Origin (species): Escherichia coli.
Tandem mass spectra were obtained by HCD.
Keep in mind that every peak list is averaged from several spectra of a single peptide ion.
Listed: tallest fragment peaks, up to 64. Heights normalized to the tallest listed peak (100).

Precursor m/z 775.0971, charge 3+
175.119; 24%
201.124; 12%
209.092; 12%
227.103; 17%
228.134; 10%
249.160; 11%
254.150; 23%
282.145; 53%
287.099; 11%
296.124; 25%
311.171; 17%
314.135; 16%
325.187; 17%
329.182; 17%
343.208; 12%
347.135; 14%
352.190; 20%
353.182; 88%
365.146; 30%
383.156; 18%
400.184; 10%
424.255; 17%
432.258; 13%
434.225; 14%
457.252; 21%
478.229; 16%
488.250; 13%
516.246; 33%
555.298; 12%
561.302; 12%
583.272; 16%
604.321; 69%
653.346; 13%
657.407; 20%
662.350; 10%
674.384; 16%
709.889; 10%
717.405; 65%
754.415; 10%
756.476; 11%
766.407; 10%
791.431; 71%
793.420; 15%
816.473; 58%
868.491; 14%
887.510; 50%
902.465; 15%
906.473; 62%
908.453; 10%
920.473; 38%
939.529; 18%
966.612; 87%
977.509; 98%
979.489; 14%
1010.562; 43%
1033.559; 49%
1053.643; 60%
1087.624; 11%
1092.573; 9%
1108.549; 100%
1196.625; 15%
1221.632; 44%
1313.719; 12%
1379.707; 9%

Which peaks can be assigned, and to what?
175.119: y1 +R, 343.208: y3 +PA, 457.252: y4 +N, 604.321: y5 +F, 717.405: y6 +L, 816.473: y7 +V, 887.510: y8 +A, 1087.624: y10 +SL, 1313.719: y12 +PE, 868.491: b8, 939.529: b9 +A, 1010.562: b10 +A, 662.350: b13²⁺ +PES, 754.415: b15²⁺ +LA, 653.346: b13-H2O²⁺, 709.889: b14-H2O²⁺, 296.124: int PES-H2O, 314.135: int PES

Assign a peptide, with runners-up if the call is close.
NGNILAK(+58.01)VAAPESLAVLFNPAR
Match probability: 0.99
Also possible: n/a